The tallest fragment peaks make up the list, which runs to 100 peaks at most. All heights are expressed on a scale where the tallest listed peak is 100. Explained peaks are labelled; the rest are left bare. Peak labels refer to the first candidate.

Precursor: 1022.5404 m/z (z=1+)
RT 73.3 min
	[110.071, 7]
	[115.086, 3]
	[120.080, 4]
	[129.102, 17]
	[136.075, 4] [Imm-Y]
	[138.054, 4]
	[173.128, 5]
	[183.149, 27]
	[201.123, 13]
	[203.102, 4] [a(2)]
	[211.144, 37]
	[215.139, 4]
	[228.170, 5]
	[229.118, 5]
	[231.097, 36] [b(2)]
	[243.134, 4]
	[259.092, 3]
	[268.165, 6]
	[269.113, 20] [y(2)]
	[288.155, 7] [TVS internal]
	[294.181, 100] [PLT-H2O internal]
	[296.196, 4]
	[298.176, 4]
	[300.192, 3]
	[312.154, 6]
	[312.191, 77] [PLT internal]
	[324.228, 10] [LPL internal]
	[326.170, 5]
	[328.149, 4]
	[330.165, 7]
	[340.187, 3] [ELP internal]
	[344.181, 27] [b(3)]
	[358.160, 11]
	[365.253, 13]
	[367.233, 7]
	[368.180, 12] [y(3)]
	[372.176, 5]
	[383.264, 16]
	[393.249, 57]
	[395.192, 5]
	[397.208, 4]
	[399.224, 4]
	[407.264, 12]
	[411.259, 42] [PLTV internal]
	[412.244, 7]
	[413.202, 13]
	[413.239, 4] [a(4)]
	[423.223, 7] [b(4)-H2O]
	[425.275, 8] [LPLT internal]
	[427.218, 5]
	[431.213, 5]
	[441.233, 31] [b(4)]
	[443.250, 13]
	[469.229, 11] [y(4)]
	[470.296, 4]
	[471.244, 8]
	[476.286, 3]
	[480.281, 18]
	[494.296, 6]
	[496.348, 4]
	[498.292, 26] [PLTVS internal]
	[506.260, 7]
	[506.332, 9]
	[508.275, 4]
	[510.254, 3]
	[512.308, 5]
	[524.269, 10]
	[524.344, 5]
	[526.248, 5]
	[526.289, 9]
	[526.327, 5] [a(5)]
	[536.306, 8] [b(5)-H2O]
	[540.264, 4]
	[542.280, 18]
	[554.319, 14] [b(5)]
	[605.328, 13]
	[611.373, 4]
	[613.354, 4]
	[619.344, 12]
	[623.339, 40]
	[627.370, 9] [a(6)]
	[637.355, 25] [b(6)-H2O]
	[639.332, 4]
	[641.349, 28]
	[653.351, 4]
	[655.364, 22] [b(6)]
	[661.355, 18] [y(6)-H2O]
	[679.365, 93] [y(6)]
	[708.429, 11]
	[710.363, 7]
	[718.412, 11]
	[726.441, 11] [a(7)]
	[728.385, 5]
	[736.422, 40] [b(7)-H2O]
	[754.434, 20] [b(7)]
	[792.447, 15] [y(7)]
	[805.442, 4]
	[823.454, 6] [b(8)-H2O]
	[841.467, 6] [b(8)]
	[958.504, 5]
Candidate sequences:
1) TELPLTVSY	99%
Modified residues: none
Elemental formula: C47H75N9O16
Calculated monoisotopic mass: 1021.5332 Da
Error: -0.1 ppm
Cleavages seen: 7 of 8
Protein's organism: Homo sapiens
Order taken from the database: T1-E2

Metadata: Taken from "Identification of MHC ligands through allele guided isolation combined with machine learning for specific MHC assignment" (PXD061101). Source organism: Homo sapiens. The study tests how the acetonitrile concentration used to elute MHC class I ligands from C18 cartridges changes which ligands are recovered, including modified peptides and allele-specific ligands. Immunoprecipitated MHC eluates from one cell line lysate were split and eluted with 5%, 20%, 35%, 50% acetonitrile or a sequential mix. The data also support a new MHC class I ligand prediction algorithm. The peptides went into the measurement without being digested by a protease. The instrument in this experiment was Q Exactive; ions were fragmented by HCD.